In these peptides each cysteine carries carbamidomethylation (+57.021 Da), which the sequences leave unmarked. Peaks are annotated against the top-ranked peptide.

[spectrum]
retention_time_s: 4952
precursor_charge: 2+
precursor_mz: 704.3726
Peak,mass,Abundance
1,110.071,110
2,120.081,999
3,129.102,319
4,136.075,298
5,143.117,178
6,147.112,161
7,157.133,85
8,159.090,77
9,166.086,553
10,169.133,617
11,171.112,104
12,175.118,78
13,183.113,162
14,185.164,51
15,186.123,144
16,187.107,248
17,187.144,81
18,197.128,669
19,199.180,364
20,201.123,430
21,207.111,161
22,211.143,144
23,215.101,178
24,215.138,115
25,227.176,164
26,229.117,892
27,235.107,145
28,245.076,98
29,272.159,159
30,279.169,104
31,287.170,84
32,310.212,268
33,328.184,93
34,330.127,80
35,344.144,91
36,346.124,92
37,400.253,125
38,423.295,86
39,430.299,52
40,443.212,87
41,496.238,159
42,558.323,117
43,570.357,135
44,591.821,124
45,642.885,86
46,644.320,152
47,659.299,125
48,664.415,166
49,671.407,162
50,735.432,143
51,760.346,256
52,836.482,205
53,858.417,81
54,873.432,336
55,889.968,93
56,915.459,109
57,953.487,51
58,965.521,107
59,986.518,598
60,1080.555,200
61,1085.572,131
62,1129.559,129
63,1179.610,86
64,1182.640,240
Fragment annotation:
  166.086 y1 +F
  279.169 y2 +L
  735.432 y7
  836.482 y8 +T
  965.521 y9 +E
  1080.555 y10 +D
  1179.610 y11 +V
  229.117 b2 +ID
  328.184 b3 +V
  443.212 b4 +D
  858.417 b8
  1129.559 b11 +ITG
  953.487 b9-18
  201.123 a2
  272.159 ITG internal
  287.170 TGK internal
  330.127 DVD internal
  344.144 VDE internal
  346.124 DET internal
  400.253 TGKI internal
  120.081 F immonium
Plausible peptides:
* IDVDETGKITGLF | firm, 99%
Chemical formula: C63H102N14O22
Share of listed intensity explained: 37%
Bonds covered: 8 of 12
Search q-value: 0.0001
Measured neutral mass: 1406.731 Da
Residues the ladder does not order: I1-D2, G7-K8, I9-G11

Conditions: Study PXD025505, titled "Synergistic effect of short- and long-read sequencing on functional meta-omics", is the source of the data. Sample details: organism: human gut metagenome; material: feces; clinical group: healthy; extract: protein fraction from sequential DNA/RNA/protein extraction, in-gel tryptic digest. Proteolysis was carried out with trypsin. Spectrometer: Q Exactive HF.